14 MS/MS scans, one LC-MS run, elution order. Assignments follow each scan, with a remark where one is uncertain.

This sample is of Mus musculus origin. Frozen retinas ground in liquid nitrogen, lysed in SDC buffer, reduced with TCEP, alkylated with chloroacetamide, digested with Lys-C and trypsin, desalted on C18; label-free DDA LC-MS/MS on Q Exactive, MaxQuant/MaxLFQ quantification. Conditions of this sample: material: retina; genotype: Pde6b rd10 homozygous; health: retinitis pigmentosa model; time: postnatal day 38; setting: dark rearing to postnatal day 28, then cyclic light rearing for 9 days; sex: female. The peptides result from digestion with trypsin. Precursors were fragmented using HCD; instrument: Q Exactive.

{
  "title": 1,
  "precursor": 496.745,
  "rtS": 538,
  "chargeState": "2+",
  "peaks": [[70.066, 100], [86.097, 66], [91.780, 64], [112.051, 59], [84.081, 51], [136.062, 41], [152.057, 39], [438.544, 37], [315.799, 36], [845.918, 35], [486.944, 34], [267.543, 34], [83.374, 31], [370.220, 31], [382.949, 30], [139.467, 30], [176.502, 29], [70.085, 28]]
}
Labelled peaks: no ion series assigned
Best hit: none found

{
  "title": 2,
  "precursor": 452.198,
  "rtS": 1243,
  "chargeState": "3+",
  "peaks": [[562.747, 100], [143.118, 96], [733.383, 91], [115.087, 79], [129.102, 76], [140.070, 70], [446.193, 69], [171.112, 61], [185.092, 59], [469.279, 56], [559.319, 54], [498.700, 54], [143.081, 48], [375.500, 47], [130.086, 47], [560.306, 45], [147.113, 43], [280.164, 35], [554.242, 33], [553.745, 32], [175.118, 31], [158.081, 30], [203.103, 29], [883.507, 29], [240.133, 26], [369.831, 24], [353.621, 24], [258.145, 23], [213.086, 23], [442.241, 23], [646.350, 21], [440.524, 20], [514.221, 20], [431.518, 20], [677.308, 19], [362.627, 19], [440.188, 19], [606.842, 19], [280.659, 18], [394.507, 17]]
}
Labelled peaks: 147.113 -> y1 +K; 560.306 -> y6; 280.659 -> y6^2; 514.221 -> y11^2; 562.747 -> y12^2 +P; 375.500 -> y12^3; 129.102 -> y1-H2O; 130.086 -> y1-NH3; 553.745 -> y12-H2O^2; 213.086 -> b2-H2O; 203.103 -> a2; 446.193 -> precursor-H2O^3; 240.133 -> int(PAA); 554.242 -> y12-H2O^2+i
Best hit: ETPAASEAPSSAAK plus a calcium ion in place of two protons (+37.947 Da), site not determined, 40%

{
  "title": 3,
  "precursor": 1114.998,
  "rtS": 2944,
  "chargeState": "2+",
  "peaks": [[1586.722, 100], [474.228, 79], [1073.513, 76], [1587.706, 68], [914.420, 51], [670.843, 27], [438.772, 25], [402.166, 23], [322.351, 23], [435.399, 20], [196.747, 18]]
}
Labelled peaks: 474.228 -> y4; 1073.513 -> y10; 1586.722 -> y16; 914.420 -> y19^2 +P[Oxidation]GA; 402.166 -> b5
Best hit: GDTGAP[Oxidation]GAP[Oxidation]GSQGAP[Oxidation]GLQGMP[Oxidation]GER, 35%

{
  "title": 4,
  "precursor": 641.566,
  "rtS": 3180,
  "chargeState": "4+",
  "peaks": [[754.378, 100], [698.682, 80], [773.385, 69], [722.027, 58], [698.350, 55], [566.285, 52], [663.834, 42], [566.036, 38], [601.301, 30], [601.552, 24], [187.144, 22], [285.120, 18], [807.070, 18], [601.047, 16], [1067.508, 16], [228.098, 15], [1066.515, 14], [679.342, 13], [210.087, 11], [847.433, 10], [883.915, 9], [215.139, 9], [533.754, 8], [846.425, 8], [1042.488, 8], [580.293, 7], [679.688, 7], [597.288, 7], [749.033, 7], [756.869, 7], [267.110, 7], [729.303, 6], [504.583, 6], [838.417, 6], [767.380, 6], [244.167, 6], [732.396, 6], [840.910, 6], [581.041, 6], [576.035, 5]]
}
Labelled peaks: 663.834 -> y13^2; 883.915 -> y18^2; 679.342 -> y20^3 +IR; 698.350 -> y21^3 +G; 722.027 -> y22^3 +A; 754.378 -> y23^3 +P; 773.385 -> y24^3 +G; 580.293 -> y24^4; 807.070 -> y25^3 +T; 228.098 -> b3-H2O; 285.120 -> b4-H2O; 698.682 -> y21^3+i
Best hit: GSTGPAGIRGPNGDAGRP[Oxidation]GEP[Oxidation]GLMGPR, 15%; alternatively GSTGPAGIRGPNGDAGRPGEP[Oxidation]GLM[Oxidation]GPR, 15%

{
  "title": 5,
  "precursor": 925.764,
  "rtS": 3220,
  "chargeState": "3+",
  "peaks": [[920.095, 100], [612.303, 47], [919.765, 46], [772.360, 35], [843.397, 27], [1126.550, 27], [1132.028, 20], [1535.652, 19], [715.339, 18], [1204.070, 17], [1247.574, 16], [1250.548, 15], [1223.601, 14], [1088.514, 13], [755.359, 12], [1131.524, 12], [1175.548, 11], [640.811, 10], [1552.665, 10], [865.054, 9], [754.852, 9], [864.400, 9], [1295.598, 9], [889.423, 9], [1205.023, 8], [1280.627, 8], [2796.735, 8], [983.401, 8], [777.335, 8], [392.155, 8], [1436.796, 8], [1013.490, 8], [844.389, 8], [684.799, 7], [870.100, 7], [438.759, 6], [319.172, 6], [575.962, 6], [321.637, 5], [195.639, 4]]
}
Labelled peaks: 319.172 -> y3 +SGR; 715.339 -> y7; 772.360 -> y8 +G; 843.397 -> y9 +A; 1013.490 -> y11 +GL; 1126.550 -> y12 +P[Oxidation]; 1223.601 -> y13 +P; 612.303 -> y13^2; 1280.627 -> y14 +G; 640.811 -> y14^2; 754.852 -> y16^2 +PM; 1131.524 -> y24^2; 1295.598 -> y28^2; 1552.665 -> b17; 983.401 -> b11-NH3; 1250.548 -> b14-NH3; 1535.652 -> b17-NH3; 919.765 -> precursor-H2O^3; 920.095 -> precursor-NH3^3; 755.359 -> y16^2+i; 1132.028 -> y24^2+i
Best hit: QGPSGSSGERGPP[Oxidation]GPMGPP[Oxidation]GLAGPP[Oxidation]GESGR, 35%

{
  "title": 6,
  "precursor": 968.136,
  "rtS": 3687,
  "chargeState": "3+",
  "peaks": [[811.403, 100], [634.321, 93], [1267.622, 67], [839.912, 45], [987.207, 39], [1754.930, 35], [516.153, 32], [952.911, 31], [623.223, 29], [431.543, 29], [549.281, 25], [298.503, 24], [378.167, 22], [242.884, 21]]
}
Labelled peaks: 549.281 -> y11^2; 1267.622 -> y13 +P[Oxidation]G; 634.321 -> y13^2; 811.403 -> y17^2; 839.912 -> y18^2 +G
Best hit: GPTGSAGTSGPP[Oxidation]GLAGPP[Oxidation]GSP[Oxidation]GPQGSTGPQGIR, 30%

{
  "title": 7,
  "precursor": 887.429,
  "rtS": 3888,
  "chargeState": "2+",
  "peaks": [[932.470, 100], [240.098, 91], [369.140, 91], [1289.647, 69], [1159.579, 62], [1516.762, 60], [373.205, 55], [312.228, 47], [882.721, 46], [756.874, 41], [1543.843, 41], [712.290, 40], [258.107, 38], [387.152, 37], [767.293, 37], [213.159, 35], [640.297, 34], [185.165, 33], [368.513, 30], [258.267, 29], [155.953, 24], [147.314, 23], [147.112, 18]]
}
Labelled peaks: 147.112 -> y1 +K; 373.205 -> y3 +PE; 932.470 -> y9; 1159.579 -> y11 +NL; 1516.762 -> y14 +EVE; 258.107 -> b2 +EQ; 387.152 -> b3 +E; 240.098 -> b2-H2O; 369.140 -> b3-H2O; 712.290 -> b6-NH3
Best hit: EQEVENLSGLSTNPEK, 90%
Specificity: one end was not made by the enzyme | Stretches of unproven order: E1-Q2, V4-E5, N6-L7, S8-N13, P14-E15

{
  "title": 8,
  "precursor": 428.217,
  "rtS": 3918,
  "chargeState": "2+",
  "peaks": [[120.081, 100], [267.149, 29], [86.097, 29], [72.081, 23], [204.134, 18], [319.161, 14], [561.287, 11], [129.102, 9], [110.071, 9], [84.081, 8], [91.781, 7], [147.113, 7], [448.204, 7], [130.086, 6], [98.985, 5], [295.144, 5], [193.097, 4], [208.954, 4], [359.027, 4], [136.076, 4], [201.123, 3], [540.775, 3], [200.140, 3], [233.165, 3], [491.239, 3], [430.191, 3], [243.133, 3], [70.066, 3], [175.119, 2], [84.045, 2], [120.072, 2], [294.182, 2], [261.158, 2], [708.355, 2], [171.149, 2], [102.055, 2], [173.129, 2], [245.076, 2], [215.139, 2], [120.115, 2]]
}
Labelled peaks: 147.113 -> y1 +K; 204.134 -> y2 +G; 319.161 -> y3 +N[Deamidated]; 448.204 -> y4 +E; 561.287 -> y5 +L; 708.355 -> y6 +F; 295.144 -> b2 +FF; 129.102 -> y1-H2O; 130.086 -> y1-NH3; 430.191 -> y4-H2O; 267.149 -> a2; 215.139 -> int(LE-CO); 233.165 -> int(FL-CO); 243.133 -> int(LE); 245.076 -> int(EN[Deamidated]); 261.158 -> int(FL); 84.045 -> immonium E-H2O; 84.081 -> immonium K-NH3; 86.097 -> immonium L/I; 102.055 -> immonium E; 120.081 -> immonium F
Best hit: FFLEN[Deamidated]GK, 99%
Stretches of unproven order: none

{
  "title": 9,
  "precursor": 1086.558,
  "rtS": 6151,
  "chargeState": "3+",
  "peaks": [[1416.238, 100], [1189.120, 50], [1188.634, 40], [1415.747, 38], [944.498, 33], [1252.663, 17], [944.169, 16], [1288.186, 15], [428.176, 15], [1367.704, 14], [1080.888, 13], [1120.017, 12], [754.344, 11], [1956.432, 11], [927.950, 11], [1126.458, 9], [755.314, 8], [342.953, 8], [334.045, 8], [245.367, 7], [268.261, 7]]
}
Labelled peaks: 944.498 -> y9; 1188.634 -> y25^2; 1252.663 -> y27^2 +GA; 1288.186 -> y28^2 +A; 1415.747 -> y31^2 +PGT; 428.176 -> b5; 754.344 -> b9; 1080.888 -> precursor-NH3^3; 1416.238 -> y31^2+i
Best hit: GPSGEPGTAGAP[Oxidation]GTAGPQGLLGAP[Oxidation]GILGLP[Oxidation]GSRGER, 35%

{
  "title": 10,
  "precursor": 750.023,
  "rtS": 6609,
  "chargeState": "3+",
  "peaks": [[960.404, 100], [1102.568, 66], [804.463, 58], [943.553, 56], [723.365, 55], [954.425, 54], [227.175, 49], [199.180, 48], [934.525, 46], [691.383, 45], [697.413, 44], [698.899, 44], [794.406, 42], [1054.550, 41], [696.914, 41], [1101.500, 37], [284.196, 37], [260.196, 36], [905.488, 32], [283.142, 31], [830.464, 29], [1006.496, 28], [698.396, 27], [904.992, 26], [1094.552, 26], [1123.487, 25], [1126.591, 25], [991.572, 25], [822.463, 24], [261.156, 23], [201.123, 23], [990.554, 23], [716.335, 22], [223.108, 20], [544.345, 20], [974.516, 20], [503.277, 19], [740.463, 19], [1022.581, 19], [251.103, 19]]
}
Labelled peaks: 260.196 -> y2 +IK; 544.345 -> y5 +NGI; 691.383 -> y6 +M[Oxidation]; 804.463 -> y7 +I; 1054.550 -> y9 +SY; 716.335 -> b7; 960.404 -> b9 +ED; 740.463 -> y7-CH4SO; 990.554 -> y9-CH4SO; 284.196 -> int(GII)
Best hit: PAFGTNQEDYASYIM[Oxidation]NGIIK, 90%
Stretches of unproven order: P1-Q7, E8-D9, Y10-A11, S12-Y13, N16-I18, I19-K20

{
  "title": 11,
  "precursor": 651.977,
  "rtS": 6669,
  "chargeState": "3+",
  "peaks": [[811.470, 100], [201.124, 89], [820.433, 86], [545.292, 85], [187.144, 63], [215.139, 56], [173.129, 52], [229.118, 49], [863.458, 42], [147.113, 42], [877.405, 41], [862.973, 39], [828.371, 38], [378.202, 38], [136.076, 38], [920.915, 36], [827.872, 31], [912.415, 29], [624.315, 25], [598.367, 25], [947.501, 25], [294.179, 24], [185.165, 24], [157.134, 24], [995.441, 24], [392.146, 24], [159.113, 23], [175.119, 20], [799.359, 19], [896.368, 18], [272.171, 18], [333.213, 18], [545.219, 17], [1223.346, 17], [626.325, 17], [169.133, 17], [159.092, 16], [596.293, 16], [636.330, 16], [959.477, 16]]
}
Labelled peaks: 147.113 -> y1 +K; 333.213 -> y3 +SV; 545.292 -> y5 +PD; 959.477 -> y8 +IWD; 799.359 -> y14^2; 827.872 -> y15^2 +G; 877.405 -> y16^2 +V; 920.915 -> y17^2 +S; 201.124 -> b2 +IS; 896.368 -> b9; 995.441 -> b10 +V; 912.415 -> y17-NH3^2; 173.129 -> a2; 159.092 -> immonium W; 828.371 -> y15^2+i
Best hit: ISVGSDADLVIWDPDSVK and a calcium ion in place of two protons (+37.947 Da), position not fixed by the fragments, 90%

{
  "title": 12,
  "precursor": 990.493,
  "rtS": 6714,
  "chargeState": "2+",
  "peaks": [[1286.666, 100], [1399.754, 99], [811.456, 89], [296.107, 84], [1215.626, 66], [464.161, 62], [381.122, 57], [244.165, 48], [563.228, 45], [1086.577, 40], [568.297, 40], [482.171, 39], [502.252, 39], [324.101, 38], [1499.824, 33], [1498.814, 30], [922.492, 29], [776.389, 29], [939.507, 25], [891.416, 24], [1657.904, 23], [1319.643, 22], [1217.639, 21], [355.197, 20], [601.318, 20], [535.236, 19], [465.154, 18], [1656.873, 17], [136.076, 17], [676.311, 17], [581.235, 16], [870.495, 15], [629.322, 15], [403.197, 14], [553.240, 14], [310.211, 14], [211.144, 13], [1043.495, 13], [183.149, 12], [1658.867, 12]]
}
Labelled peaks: 244.165 -> y2 +PK; 502.252 -> y4 +EE; 601.318 -> y5 +V; 811.456 -> y7 +PL; 939.507 -> y8 +Q; 1086.577 -> y9 +F; 1215.626 -> y10 +E; 1286.666 -> y11 +A; 1399.754 -> y12 +L; 1498.814 -> y13 +V; 1656.873 -> y15 +GT; 324.101 -> b2 +C[Carbamidomethyl]Y; 381.122 -> b3 +G; 482.171 -> b4 +T; 581.235 -> b5 +V; 355.197 -> y3-H2O; 922.492 -> y8-NH3; 464.161 -> b4-H2O; 563.228 -> b5-H2O; 676.311 -> b6-H2O; 296.107 -> a2; 553.240 -> a5; 183.149 -> int(PL-CO); 211.144 -> int(PL); 310.211 -> int(PLV); 568.297 -> int(PLVEE); 136.076 -> immonium Y; 1499.824 -> y13+i
Best hit: C[Carbamidomethyl]YGTVLAEFQPLVEEPK, 99%
Specificity: one end was not made by the enzyme | Stretches of unproven order: C1-Y2, P11-L12, P16-K17

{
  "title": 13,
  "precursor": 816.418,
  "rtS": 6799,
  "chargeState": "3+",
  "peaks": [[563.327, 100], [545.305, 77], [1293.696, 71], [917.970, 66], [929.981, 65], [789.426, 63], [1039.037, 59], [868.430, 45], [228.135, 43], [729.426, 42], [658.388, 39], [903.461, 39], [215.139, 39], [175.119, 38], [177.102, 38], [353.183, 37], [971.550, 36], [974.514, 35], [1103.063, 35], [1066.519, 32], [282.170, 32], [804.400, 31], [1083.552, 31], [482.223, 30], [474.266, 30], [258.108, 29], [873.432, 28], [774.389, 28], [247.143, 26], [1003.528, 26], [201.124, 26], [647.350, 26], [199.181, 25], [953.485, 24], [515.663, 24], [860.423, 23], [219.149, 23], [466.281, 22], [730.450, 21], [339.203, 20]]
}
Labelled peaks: 175.119 -> y1 +R; 474.266 -> y4 +VAE; 545.305 -> y5 +A; 658.388 -> y6 +L; 729.426 -> y7 +A; 971.550 -> y9 +EL; 804.400 -> y16^2; 868.430 -> y17^2 +Q; 917.970 -> y18^2 +V; 974.514 -> y19^2 +L; 1039.037 -> y20^2 +E; 1103.063 -> y21^2 +Q; 353.183 -> b3-H2O; 482.223 -> b4-H2O; 215.139 -> a2; 228.135 -> int(VQ); 258.108 -> int(QE)
Best hit: ELQELVQAQAASGEELALAVAER and a sodium ion in place of a proton (+21.982 Da), position not fixed by the fragments, 90%

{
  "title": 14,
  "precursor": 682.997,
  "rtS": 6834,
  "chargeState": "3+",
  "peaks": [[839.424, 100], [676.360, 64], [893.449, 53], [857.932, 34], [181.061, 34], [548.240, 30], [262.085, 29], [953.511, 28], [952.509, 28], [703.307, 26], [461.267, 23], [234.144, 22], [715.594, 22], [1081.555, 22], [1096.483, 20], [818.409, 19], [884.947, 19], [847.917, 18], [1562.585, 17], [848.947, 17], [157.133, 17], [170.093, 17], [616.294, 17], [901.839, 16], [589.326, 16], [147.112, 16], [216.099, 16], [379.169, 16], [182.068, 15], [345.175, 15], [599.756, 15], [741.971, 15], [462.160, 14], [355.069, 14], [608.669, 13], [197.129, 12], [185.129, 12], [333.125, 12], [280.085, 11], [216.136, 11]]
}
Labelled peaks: 147.112 -> y1 +K; 234.144 -> y2 +S; 461.267 -> y4 +VQ; 589.326 -> y5 +Q; 676.360 -> y6 +S; 839.424 -> y7 +Y; 952.509 -> y8 +I; 616.294 -> y10^2 +QE[Cation:Na]; 857.932 -> y14^2; 893.449 -> y15^2 +A; 262.085 -> b2 +NM[Oxidation]; 333.125 -> b3 +A; 462.160 -> b4 +E; 703.307 -> b6 +QI; 216.136 -> y2-H2O; 345.175 -> y3-NH3; 884.947 -> y15-NH3^2; 216.099 -> int(SQ); 953.511 -> y8+i
Best hit: NM[Oxidation]AEQIIQEIYSQVQSK with a sodium ion in place of a proton (+21.982 Da) (unlocalised), 90%